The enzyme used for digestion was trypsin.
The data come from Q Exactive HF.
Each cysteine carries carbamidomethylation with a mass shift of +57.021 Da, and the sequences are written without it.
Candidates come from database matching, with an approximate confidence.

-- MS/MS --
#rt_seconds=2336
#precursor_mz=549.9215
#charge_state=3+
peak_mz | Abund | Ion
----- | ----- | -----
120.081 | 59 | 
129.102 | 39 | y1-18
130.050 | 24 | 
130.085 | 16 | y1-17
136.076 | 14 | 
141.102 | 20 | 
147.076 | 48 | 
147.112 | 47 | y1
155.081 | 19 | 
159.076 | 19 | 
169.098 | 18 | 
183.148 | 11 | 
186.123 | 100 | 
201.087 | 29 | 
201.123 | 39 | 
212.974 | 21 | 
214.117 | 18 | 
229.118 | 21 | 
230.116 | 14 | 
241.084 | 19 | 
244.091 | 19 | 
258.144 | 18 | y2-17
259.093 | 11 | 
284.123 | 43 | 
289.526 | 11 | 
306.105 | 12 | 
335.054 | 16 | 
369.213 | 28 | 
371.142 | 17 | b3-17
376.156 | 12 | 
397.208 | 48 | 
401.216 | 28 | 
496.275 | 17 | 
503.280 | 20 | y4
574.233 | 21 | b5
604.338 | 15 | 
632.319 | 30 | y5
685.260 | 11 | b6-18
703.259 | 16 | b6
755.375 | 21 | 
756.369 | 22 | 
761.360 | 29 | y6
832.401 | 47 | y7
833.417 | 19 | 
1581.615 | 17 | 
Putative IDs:
#1 QMQGEEIAEEDLQK 99%
Modified residues: none
Chemical formula: C67H110N18O28S
Calculated mass: 1646.7458 Da
Precursor mass error: -1.9 ppm
Matched intensity: 27%
Bond coverage: 7 of 13
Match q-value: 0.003
Protein match: UPF0342 protein SAV1845 (SAV1845, Q99T33)
Position in protein: 56-69
Observed mass: 1646.743 Da
Residues the ladder does not order: Q1-E5, D11-Q13